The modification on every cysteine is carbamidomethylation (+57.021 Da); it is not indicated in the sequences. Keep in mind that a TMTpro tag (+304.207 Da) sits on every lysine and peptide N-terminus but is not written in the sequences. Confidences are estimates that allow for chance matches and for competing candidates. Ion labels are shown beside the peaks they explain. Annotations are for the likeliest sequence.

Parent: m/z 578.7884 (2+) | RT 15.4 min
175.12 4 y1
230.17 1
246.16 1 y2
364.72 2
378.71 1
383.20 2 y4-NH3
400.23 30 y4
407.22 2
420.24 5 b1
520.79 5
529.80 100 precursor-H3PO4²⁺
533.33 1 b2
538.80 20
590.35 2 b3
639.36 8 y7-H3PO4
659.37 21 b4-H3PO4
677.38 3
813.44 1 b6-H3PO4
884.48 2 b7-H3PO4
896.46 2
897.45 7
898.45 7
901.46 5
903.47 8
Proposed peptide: DLGS(+79.97)PGAR
ID confidence: 99%
Molecular formula: C39[13C]7H79N12[15N]2O18P
Monoisotopic mass: 1155.5610 Da
Bonds covered: 6 of 7
Protein's organism: Homo sapiens
Measured neutral mass: 1155.562 Da
Residues the ladder does not order: P5-G6

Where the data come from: Sampled organism(s): Homo sapiens. The sample was digested using trypsin. Instrument: Orbitrap Fusion Lumos; fragmentation: HCD.